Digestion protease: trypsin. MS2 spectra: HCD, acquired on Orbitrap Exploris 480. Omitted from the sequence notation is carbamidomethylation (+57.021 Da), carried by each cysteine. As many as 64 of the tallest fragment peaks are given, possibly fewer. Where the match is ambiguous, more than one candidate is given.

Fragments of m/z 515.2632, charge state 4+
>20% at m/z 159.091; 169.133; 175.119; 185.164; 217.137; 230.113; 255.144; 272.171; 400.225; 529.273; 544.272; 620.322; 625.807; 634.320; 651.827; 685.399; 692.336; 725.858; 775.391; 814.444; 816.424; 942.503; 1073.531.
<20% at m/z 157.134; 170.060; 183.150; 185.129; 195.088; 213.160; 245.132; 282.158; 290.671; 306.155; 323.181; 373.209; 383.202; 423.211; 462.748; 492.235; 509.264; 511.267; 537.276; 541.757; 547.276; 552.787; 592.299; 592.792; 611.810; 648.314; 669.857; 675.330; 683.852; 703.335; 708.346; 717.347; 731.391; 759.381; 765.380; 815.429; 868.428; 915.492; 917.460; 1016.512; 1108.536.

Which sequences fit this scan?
{"KGHWVGERPGYVYEQPR": 0.99}

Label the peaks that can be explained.
725.858 = y12++ | 159.091 = imm W | 272.171 = y2 | 529.273 = y4 | 692.336 = y5 | 634.320 = b11++ | 400.225 = y3 | 175.119 = y1 | 775.391 = y13++ | 625.807 = b11-NH3++ | 255.144 = y2-NH3 | 544.272 = b10-NH3++ | 323.181 = b3 | 683.852 = b12++ | 306.155 = b3-NH3 | 1108.536 = y9 | 717.347 = y12-NH3++ | 511.267 = y4-H2O | 552.787 = b10++ | 509.264 = b4 | 492.235 = b4-NH3 | 195.088 = int(GH) | 868.428 = y14++ | 765.380 = b13++ | 383.202 = y3-NH3 | 675.330 = b12-NH3++ | 423.211 = b11+++

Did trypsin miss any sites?
1 in total, after K1.